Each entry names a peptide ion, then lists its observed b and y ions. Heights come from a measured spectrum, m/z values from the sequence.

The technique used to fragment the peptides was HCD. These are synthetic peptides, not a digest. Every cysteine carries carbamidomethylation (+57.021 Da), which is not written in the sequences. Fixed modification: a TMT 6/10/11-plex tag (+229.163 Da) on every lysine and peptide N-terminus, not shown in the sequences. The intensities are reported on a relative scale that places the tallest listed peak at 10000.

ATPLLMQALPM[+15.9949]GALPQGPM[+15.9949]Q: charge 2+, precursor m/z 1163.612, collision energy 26
```
673.297[10000] "y6"
1168.696[5000] "b9"
1653.927[2400] "b14"
448.186[2000] "y4"
1158.528[2000] "y11"
391.165[1200] "y3"
1055.612[1200] "b8"
786.381[800] "y7"
1540.843[700] "b13"
984.575[500] "b7"
725.476[400] "b5"
856.516[400] "b6"
402.255[300] "b2"
294.112[200] "y2"
576.245[200] "y5"
612.392[200] "b4"
1271.612[200] "y12"
1412.784[200] "b11"
914.440[100] "y9"
1879.038[100] "b16"
```

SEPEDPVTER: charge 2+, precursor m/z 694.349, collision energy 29
```
601.330[10000] "y5"
787.367[8999] "b5"
446.245[1300] "b2"
942.453[1000] "y8"
672.340[700] "b4"
175.119[600] "y1"
1213.579[400] "b9"
716.357[300] "y6"
983.488[300] "b7"
317.202[200] "b1"
1071.495[200] "y9"
```

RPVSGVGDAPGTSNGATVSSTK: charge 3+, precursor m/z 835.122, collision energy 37
```
651.387[10000] "y4"
499.285[9902] "b8^2"
997.563[8101] "b8"
851.504[3601] "y6"
564.355[3401] "y3"
750.456[3401] "y5"
376.276[3000] "y1"
1068.600[3000] "b9"
791.413[2500] "b15^2"
477.323[2300] "y2"
826.931[1899] "b16^2"
979.562[1899] "y8"
534.804[1801] "b9^2"
386.271[1200] "b1"
611.841[1200] "b11^2"
762.902[1200] "b14^2"
922.541[1100] "y7"
705.881[1000] "b13^2"
1093.605[1000] "y9"
662.365[900] "b12^2"
877.455[800] "b17^2"
583.330[700] "b10^2"
1180.637[700] "y10"
718.383[500] "y13^2"
1222.674[500] "b11"
753.902[400] "y14^2"
1338.706[400] "y12"
1506.796[400] "y14"
490.285[300] "y8^2"
825.514[300] "b6"
1281.685[300] "y11"
1323.722[300] "b12"
1435.759[300] "y13"
582.393[200] "b3"
882.536[200] "b7"
1410.754[200] "b13"
363.727[100] "b5^2"
```

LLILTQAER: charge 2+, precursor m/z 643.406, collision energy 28
```
175.119[10000] "y1"
343.254[7798] "b1"
943.557[6699] "y8"
456.338[5200] "b2"
569.422[5200] "b3"
1111.692[5098] "b8"
682.506[4600] "b4"
717.389[4099] "y6"
830.473[4099] "y7"
783.554[2400] "b5"
604.305[1899] "y5"
982.650[1400] "b7"
375.199[700] "y3"
503.257[700] "y4"
```

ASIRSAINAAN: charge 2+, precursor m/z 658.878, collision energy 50
```
388.239[10000] "b2"
133.061[8599] "y1"
301.207[5498] "b1"
501.323[5400] "b3"
521.814[3401] "b8^2"
408.250[2200] "b6^2"
372.732[2000] "b5^2"
204.098[1801] "y2"
464.793[800] "b7^2"
744.457[700] "b5"
815.494[600] "b6"
657.424[500] "b4"
557.333[400] "b9^2"
1042.621[300] "b8"
275.135[200] "y3"
```

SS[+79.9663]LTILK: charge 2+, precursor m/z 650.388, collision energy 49
```
376.276[10000] "y1"
489.360[6899] "y2"
317.202[5498] "b1"
602.444[2400] "y3"
703.492[1700] "y4"
816.576[400] "y5"
484.201[300] "b2"
```

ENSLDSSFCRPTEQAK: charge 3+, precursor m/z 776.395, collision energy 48
```
359.213[10000] "b1"
788.399[8398] "b5"
376.276[8101] "y1"
560.288[8101] "b3"
473.256[6299] "b2"
447.313[5698] "y2"
575.371[2800] "y3"
902.514[2400] "y6"
875.431[2300] "b6"
673.372[2100] "b4"
962.463[1500] "b7"
704.414[1400] "y4"
805.462[900] "y5"
403.234[500] "y5^2"
1109.531[400] "b8"
```

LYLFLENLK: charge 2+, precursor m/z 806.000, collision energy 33
```
343.254[10000] "b1"
506.318[8701] "b2"
376.276[6699] "y1"
619.402[6602] "b3"
766.470[4900] "b4"
603.403[4600] "y3"
732.445[4399] "y4"
845.529[4299] "y5"
992.598[4099] "y6"
879.554[2900] "b5"
1008.597[2400] "b6"
489.360[2300] "y2"
1105.682[2200] "y7"
1268.745[2100] "y8"
1122.640[1400] "b7"
1235.724[800] "b8"
```

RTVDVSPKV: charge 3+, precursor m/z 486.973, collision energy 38
```
351.211[10000] "b4^2"
572.397[4099] "y3"
659.429[1600] "y4"
475.344[1500] "y2"
758.497[1100] "y5"
286.702[1000] "y3^2"
444.261[1000] "b6^2"
701.414[1000] "b4"
400.745[600] "b5^2"
244.163[400] "b2^2"
887.515[400] "b6"
193.639[300] "b1^2"
118.086[200] "y1"
293.697[200] "b3^2"
330.218[200] "y4^2"
800.483[200] "b5"
492.787[100] "b7^2"
586.387[100] "b3"
```

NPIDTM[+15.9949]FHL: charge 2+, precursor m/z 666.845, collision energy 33
```
269.161[10000] "y2"
669.377[6602] "b4"
601.297[4700] "b8^2"
344.213[4600] "b1"
917.460[4299] "b6"
1064.528[4099] "b7"
770.425[2300] "b5"
416.229[1801] "y3"
664.312[1600] "y5"
554.350[1500] "b3"
989.476[1100] "y8"
441.266[300] "b2"
563.265[300] "y4"
779.339[300] "y6"
```